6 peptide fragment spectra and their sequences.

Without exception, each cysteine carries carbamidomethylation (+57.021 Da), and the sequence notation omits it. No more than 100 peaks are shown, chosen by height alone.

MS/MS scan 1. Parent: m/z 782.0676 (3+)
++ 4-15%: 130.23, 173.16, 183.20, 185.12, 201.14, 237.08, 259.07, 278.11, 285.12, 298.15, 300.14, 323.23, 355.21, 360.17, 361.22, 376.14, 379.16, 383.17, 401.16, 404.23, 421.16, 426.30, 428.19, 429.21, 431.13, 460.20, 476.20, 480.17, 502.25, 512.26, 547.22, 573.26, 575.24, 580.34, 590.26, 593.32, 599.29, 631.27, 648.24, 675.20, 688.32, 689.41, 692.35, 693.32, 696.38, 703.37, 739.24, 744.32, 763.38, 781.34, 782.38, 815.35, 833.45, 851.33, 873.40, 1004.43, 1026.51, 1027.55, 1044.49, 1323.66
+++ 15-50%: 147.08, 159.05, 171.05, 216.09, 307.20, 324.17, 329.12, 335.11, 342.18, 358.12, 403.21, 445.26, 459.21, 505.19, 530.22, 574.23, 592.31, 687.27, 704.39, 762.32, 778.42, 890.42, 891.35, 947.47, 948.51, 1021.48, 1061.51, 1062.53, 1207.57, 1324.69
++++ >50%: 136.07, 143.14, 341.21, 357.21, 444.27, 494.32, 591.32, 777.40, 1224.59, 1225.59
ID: GIEETYSQLVYNGLWFSPLK, 0.99
Mass error: +1.0 ppm
From protein: Argininosuccinate synthase (argG, Q117P0)
Position in protein: 304-323
Matched peaks:
  357.21 y3
  777.40 y6
  444.27 y4
  1224.59 y10
  591.32 y5
  143.14 a2
  136.07 imm Y
  1225.59 y10 isotope
  947.47 y8
  171.05 b2
  1061.51 y9
  778.42 y6 isotope
  159.05 imm W
  1062.53 y9 isotope
  1207.57 y10-NH3
  445.26 y4 isotope
  890.42 y7
  948.51 y8 isotope
  592.31 y5 isotope
  358.12 y3 isotope
  1021.48 b9
  147.08 y1
  530.22 b5
  574.23 y5-NH3
  762.32 b7-H2O
  1323.66 y11
  693.32 b6
  675.20 b6-H2O
  573.26 y5-H2O
  1044.49 y9-NH3
  401.16 a4
  300.14 b3
  1004.43 b9-NH3
  763.38 b7-H2O isotope
  873.40 y7-NH3

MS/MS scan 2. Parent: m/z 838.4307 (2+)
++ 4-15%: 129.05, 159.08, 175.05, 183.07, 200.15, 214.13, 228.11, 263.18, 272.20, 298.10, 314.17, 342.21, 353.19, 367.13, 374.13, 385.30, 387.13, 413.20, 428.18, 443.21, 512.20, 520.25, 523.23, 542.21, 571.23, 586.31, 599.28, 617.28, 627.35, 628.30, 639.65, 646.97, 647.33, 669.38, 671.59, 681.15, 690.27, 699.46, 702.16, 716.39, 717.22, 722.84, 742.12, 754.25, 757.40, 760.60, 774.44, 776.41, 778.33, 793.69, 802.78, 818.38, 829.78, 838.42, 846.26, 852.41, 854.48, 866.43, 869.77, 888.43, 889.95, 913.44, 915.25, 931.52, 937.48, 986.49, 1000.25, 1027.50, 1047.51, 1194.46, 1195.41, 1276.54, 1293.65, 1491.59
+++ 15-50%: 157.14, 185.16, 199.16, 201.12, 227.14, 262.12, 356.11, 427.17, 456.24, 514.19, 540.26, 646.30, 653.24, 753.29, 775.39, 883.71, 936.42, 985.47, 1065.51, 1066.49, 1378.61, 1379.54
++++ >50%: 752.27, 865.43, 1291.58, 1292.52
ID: LAISPEEAIVFEDSR, 0.99
Mass error: +0.2 ppm
From protein: HAD-superfamily hydrolase, subfamily IA, variant 3 (Tery_2465, Q111Z8)
Position in protein: 153-167
Matched peaks:
  1291.58 y11
  1292.52 y11 isotope
  752.27 y6
  865.43 y7
  262.12 y2
  1065.51 y9
  936.42 y8
  753.29 y6 isotope
  1378.61 y12
  646.30 y11++
  653.24 y5
  157.14 a2
  185.16 b2
  1379.54 y12 isotope
  1066.49 y9 isotope
  937.48 y8 isotope
  1194.46 y10
  298.10 b3
  1491.59 y13
  385.30 b4
  367.13 b4-H2O
  1195.41 y10 isotope
  866.43 y7 isotope
  175.05 y1
  1047.51 y9-H2O
  690.27 y12++

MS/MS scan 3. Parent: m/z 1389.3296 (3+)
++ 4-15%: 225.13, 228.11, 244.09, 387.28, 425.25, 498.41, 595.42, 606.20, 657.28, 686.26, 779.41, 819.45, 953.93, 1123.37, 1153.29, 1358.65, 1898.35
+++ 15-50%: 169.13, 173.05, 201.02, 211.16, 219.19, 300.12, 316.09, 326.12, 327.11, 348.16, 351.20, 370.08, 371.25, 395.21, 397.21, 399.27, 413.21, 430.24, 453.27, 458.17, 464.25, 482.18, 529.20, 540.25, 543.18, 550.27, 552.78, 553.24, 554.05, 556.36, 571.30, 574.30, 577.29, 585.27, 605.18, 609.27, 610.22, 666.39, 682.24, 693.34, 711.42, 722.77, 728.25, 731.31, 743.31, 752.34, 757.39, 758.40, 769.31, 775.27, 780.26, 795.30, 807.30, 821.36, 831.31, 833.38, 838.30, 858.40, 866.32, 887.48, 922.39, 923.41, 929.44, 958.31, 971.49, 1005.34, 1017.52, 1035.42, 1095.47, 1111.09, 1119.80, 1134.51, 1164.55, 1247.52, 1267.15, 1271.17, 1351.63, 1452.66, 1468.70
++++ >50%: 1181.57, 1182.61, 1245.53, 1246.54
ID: EVAVDGWVGGFEQSNPAFAYPSPDLSSLPILDNM[+15.9949]DNIGK, 0.90
Mass error: +1.0 ppm
From protein: Uncharacterized protein (Tery_4957, Q10V53)
Position in protein: 126-164
Matched peaks:
  1246.54 b12
  1245.53 y11
  1247.52 b12 isotope
  929.44 y17++
  553.24 b6-H2O
  807.30 y7
  300.12 b3
  529.20 y5-NH3
  693.34 y6
  757.39 b7
  371.25 a4
  413.21 y4-H2O
  211.16 b2-H2O
  1035.42 y9
  922.39 y8
  399.27 b4
  571.30 b6
  201.02 a2
  1358.65 y12

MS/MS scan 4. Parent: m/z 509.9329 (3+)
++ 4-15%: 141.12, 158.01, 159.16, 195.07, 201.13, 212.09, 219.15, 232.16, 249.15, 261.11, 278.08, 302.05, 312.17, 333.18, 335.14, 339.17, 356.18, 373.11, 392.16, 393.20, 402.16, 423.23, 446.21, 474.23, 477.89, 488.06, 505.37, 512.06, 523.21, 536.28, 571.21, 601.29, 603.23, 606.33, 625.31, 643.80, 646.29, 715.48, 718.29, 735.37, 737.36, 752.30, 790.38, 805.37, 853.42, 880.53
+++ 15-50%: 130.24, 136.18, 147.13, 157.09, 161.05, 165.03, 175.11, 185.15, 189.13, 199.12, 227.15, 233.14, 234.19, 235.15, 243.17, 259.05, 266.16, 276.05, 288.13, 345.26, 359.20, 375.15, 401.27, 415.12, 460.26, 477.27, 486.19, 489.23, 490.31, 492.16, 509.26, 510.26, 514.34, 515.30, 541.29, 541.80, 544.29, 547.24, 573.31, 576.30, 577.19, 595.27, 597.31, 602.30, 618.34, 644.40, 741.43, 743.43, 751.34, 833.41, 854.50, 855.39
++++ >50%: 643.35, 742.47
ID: GMEELNIGHTIVSK, 0.90
Mass error: +0.4 ppm
From protein: Pyridoxine 5'-phosphate synthase (pdxJ, Q10X41)
Position in protein: 206-219
Matched peaks:
  161.05 a2
  741.43 y7
  547.24 y5
  854.50 y8
  234.19 y2
  541.29 y10++
  189.13 b2
  147.13 y1
  855.39 y8 isotope
  446.21 y4
  333.18 y3

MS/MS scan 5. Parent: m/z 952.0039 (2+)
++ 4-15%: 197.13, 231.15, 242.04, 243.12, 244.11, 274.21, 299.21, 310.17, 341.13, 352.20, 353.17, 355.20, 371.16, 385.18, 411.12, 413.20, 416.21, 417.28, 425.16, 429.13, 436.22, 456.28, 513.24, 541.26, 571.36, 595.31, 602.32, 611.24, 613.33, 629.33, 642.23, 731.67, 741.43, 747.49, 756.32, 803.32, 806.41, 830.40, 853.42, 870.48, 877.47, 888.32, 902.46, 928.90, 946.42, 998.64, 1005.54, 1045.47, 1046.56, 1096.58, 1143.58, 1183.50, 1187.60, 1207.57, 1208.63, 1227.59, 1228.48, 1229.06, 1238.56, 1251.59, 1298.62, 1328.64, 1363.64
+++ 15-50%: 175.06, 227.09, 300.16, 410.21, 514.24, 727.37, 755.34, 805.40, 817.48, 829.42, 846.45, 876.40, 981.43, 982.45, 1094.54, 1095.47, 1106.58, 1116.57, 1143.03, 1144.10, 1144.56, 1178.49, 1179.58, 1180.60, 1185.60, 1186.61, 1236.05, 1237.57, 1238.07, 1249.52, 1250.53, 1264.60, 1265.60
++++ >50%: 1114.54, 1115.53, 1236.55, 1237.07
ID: LEGLQLAPM[+15.9949]EPISYVAR, 0.90
Mass error: +0.6 ppm
From protein: Peptidase S9, prolyl oligopeptidase active site region (Tery_2052, Q113N1)
Position in protein: 350-366
Matched peaks:
  1178.49 y10
  1179.58 y10 isotope
  300.16 b3
  805.40 y7
  175.06 y1
  1249.52 y11
  243.12 b2
  595.31 y5
  385.18 a4
  413.20 b4
  541.26 b5
  513.24 a5

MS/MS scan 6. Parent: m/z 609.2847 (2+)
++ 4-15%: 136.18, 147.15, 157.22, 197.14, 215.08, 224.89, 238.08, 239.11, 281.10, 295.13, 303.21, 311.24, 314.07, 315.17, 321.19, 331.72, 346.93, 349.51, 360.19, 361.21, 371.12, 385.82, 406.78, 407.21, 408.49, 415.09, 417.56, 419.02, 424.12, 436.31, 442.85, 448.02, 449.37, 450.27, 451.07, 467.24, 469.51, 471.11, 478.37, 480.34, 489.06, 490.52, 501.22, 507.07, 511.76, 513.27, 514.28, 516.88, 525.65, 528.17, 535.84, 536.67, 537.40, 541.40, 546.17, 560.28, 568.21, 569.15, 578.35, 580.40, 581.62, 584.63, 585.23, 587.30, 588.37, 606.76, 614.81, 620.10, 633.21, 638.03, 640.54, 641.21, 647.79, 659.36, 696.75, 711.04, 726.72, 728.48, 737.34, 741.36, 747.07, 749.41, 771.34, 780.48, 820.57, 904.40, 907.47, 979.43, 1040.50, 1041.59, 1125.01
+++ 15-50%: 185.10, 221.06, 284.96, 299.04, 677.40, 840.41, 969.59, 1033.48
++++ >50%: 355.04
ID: IAEYYQM[+15.9949]GAR, 0.90
Mass error: +0.2 ppm
From protein: Probable fructose-bisphosphate aldolase class 1 (Tery_1687, Q114W6)
Position in protein: 126-135
Matched peaks:
  185.10 b2
  1033.48 y8
  450.27 y4
  578.35 y5
  741.36 y6
  904.40 y7
  449.37 a4
  303.21 y3
  136.18 imm Y

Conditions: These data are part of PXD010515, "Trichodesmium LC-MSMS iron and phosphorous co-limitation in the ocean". Organism: Trichodesmium erythraeum IMS101. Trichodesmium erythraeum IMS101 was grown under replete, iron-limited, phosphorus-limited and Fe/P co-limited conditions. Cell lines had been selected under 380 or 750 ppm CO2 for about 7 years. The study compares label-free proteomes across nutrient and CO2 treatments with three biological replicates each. Sample conditions: strain: IMS101. Proteolysis: trypsin. The instrument used was Orbitrap Fusion. Expect fragment mass errors of up to 0.5 m/z.